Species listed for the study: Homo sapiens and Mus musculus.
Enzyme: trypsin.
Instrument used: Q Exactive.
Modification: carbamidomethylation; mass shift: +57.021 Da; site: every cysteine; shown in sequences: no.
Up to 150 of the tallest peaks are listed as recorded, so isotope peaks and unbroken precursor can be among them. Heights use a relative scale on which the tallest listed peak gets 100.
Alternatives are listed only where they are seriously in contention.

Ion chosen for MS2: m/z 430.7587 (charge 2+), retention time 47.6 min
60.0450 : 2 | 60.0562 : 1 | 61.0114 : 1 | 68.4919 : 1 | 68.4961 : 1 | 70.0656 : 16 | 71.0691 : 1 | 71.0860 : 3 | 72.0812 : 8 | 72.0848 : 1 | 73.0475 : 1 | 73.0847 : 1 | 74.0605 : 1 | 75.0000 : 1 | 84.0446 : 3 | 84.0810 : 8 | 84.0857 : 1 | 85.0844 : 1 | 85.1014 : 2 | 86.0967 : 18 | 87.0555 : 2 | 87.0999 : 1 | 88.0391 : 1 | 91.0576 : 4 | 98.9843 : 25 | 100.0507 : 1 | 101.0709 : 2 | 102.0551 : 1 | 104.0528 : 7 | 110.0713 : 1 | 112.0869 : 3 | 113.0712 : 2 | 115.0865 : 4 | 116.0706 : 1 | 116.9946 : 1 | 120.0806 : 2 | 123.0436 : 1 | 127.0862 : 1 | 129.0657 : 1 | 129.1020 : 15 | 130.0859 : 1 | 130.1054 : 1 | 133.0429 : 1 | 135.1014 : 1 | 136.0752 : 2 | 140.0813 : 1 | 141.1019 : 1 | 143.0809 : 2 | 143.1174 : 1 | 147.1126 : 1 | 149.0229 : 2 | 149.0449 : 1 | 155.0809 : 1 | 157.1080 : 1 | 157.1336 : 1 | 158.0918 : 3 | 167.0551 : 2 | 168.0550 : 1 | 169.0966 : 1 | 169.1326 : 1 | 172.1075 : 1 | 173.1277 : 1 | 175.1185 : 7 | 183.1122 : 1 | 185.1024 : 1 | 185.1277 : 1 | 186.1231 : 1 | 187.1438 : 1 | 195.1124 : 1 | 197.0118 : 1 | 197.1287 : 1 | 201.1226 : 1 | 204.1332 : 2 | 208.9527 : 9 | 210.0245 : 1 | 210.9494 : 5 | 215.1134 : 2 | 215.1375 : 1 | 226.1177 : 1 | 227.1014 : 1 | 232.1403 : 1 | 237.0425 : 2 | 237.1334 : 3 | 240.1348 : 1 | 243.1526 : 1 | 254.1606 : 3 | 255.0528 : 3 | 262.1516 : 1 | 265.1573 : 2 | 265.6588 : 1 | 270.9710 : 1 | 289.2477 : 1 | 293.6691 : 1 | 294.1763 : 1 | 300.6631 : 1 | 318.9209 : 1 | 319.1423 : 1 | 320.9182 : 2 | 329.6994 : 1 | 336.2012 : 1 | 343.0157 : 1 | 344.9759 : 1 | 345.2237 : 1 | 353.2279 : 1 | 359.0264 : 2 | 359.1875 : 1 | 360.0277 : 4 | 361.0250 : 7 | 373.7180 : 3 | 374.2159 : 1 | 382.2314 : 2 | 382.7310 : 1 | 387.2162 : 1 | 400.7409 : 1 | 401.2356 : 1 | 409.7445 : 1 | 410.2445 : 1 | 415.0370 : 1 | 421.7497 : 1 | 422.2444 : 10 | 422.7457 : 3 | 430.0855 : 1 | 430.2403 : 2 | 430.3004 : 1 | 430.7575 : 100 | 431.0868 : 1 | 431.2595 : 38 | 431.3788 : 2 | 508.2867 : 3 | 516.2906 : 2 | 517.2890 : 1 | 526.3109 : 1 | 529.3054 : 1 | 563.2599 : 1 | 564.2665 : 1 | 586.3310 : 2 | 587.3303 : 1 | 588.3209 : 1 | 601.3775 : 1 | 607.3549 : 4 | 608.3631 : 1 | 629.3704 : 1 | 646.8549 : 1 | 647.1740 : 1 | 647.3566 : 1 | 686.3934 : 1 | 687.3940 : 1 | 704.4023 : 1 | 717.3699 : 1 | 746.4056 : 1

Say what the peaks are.
175.12 is y1 +R, 232.14 is y2 +G, 345.22 is y3 +I, 508.29 is y4 +Y, 607.35 is y5 +V, 382.23 is y6²⁺ +R, 254.16 is b2 +PR, 353.23 is b3 +V, 516.29 is b4 +Y, 629.37 is b5 +I, 686.39 is b6 +G, 157.11 is y1-H2O, 158.09 is y1-NH3, 215.11 is y2-NH3, 373.72 is y6-NH3²⁺, 237.13 is b2-NH3, 336.20 is b3-NH3, 601.38 is a5, 421.75 is precursor-H2O²⁺, 422.24 is precursor-NH3²⁺, 430.76 is precursor²⁺, 70.07 is Imm-P, 72.08 is Imm-V, 86.10 is Imm-L/I, 112.09 is Imm-R-NH3, 136.08 is Imm-Y, 71.07 is Imm-P isotope, 73.08 is Imm-V isotope, 87.10 is Imm-L/I isotope, 374.22 is y6-NH3²⁺ isotope, 382.73 is y6²⁺ isotope, 422.75 is precursor-NH3²⁺ isotope, 431.26 is precursor²⁺ isotope, 517.29 is b4 isotope, 608.36 is y5 isotope, 687.39 is b6 isotope

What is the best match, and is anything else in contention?
PRVYIGR
P(correct): 99%

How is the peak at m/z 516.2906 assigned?
That peak, m/z 516.2906, is b4: the first 4 residues (PRVY), charge 1+.